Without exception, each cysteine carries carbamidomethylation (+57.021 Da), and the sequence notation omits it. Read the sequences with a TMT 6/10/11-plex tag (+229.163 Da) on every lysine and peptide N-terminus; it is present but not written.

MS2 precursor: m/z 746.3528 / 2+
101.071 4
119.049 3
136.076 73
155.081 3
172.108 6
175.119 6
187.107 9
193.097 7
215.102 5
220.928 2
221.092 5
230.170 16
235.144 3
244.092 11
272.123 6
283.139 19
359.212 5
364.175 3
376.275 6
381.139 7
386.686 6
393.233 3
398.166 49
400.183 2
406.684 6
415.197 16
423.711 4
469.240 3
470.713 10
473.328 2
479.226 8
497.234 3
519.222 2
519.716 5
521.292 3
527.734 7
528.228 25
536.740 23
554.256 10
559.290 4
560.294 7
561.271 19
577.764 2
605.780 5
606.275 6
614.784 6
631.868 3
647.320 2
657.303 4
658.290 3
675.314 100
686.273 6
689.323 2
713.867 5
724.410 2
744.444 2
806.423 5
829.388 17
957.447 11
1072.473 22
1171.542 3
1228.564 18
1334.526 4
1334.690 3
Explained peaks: -
Candidate: no peptide assigned
Precursor neutral mass: 1490.691 Da

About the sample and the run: Taxonomy: Oceanidesulfovibrio marinus. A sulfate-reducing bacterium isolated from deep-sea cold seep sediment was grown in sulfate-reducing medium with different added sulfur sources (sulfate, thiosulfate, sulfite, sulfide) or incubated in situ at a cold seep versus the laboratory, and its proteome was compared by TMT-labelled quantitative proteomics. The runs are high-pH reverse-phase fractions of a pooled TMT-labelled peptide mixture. The protease used was trypsin. Instrument: Q Exactive Plus; fragmentation: HCD.